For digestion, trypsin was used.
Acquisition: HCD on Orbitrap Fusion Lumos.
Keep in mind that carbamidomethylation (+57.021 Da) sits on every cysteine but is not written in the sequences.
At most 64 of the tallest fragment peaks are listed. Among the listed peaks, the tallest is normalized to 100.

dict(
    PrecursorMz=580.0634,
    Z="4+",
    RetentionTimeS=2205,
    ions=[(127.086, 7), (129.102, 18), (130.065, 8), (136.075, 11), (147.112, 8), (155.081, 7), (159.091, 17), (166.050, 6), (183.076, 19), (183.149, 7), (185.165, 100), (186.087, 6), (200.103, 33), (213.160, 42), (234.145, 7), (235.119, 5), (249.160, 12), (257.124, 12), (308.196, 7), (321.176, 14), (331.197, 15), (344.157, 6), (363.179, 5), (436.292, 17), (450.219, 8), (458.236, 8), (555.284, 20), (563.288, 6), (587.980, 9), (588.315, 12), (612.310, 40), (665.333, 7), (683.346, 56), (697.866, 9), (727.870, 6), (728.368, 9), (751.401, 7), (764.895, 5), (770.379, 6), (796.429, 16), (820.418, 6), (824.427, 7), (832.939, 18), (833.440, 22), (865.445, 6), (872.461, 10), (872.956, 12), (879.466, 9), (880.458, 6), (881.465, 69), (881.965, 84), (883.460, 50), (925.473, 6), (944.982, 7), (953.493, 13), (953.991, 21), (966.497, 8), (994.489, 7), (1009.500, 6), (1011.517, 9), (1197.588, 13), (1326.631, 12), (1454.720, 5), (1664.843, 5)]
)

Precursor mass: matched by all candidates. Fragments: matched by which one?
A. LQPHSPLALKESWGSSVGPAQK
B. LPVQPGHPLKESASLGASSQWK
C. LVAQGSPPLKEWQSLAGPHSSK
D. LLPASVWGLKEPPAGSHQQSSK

Selected: C, LVAQGSPPLKEWQSLAGPHSSK.

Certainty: firm
Peak labels: y(1) = 147.112; y(2) = 234.145; y(3) = 321.176; y(4) = 458.236; y(5) = 555.284; y(6) = 612.310; y(7) = 683.346; y(8) = 796.429; y(9) = 883.460; y(10) = 1011.517; y(11) = 1197.588; y(12) = 1326.631; y(13) = 1454.720; y(13)^2 = 727.870; y(15)^2 = 832.939; y(16)^2 = 881.465; y(16)^3 = 587.980; y(18)^2 = 953.493; b(2) = 213.160; y(1)-18 = 129.102; y(7)-18 = 665.333; y(9)-18 = 865.445; y(10)-17 = 994.489; y(15)-17^2 = 824.427; y(16)-18^2 = 872.461; y(18)-17^2 = 944.982; a(2) = 185.165; int(GP-28) = 127.086; int(GP) = 155.081; int(QG) = 186.087; int(AQ) = 200.103; int(PH) = 235.119; int(AQG) = 257.124; int(PPL) = 308.196; int(AQGS) = 344.157; int(AGPH) = 363.179; int(PPLK) = 436.292; immonium W = 159.091; y(16)^3 M+1 = 588.315; y(13)^2 M+1 = 728.368; y(15)^2 M+1 = 833.440; y(16)-18^2 M+1 = 872.956; y(16)^2 M+1 = 881.965; y(18)^2 M+1 = 953.991